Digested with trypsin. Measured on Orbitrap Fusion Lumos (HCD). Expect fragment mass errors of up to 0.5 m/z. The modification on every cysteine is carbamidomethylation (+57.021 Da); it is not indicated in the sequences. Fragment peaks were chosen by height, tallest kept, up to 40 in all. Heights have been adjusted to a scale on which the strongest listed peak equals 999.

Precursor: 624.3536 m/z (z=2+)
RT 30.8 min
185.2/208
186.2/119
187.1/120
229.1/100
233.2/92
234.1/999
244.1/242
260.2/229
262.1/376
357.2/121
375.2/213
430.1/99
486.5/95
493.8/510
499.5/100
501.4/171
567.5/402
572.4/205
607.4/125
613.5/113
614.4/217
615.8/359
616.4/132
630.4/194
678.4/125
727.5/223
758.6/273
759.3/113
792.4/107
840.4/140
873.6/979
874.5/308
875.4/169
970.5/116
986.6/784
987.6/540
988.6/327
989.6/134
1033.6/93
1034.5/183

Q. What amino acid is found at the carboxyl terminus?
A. Lysine (K)

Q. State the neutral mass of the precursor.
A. It comes to 1246.693 Da, via (m/z − 1.00728) × 2.

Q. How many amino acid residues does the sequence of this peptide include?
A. Its length is 10 residues.

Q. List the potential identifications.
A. NFIDKEQLLK, 0.99

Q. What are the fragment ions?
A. y2 at 260.2, y4 at 501.4, y5 at 630.4, y6 at 758.6, y7 at 873.6, y8 at 986.6, y8^2 at 493.8, y9^2 at 567.5, b2 at 262.1, b3 at 375.2, b2-18 at 244.1, b3-18 at 357.2, b8-18 at 970.5, a2 at 234.1, precursor-18^2 at 615.8, y7+i at 874.5, y8+i at 987.6

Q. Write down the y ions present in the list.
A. y2, y4, y5, y6, y7, y8 and y9.

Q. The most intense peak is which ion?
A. The ion a2 gives the peak at m/z 234.1; it corresponds to the first 2 residues (NF), charge 1+, minus CO.

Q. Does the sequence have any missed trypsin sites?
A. 1 missed: after K5.

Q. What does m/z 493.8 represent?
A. The ion at m/z 493.8 is y8^2, corresponding to the last 8 residues (IDKEQLLK), charge 2+.